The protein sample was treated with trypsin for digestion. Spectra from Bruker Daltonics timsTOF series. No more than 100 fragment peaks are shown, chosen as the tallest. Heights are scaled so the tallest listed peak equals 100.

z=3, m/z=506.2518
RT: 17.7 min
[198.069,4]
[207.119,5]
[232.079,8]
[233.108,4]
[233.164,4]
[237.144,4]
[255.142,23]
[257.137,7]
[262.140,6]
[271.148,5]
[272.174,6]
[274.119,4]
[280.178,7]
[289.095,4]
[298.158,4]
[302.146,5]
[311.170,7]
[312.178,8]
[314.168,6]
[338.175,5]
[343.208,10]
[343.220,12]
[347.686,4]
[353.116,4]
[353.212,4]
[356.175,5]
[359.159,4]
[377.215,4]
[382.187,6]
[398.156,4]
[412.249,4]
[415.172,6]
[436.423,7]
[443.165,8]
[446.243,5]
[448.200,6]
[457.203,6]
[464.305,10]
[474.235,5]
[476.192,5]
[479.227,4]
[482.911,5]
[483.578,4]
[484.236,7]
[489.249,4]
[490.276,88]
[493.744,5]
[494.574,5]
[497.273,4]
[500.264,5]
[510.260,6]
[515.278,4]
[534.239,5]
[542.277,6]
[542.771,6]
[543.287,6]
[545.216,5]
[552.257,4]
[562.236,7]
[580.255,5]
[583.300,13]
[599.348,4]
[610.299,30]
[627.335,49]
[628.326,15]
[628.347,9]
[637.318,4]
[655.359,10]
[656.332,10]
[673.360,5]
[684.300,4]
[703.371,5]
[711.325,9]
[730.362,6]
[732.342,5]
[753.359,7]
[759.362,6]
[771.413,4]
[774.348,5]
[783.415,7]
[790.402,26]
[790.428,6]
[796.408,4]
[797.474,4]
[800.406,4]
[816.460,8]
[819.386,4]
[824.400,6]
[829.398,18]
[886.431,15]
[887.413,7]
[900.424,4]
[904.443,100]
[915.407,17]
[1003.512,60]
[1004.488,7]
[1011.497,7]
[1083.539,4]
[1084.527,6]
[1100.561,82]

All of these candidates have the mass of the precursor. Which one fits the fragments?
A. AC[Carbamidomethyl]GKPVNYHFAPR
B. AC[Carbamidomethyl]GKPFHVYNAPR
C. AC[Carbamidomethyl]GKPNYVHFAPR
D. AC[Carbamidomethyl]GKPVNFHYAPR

Pick A, AC[Carbamidomethyl]GKPVNYHFAPR. b and y ions matched in the spectrum: 11 for A, 6 for B, 9 for C and 9 for D.

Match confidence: 99%
Ions assigned:
904.443  y7
490.276  y4
1100.561  y9
1003.512  y8
627.335  y5
790.402  y6
255.142  y2-NH3
343.208  y3
232.079  b2
562.236  NYHF internal
311.170  PVN internal
887.413  y7-NH3
415.172  NYH internal
448.200  YHF internal
542.277  y9-NH3++
272.174  y2
314.168  y5++
474.235  PVNY internal
493.744  y8-NH3++
298.158  b6-H2O++
289.095  b3
1083.539  y9-NH3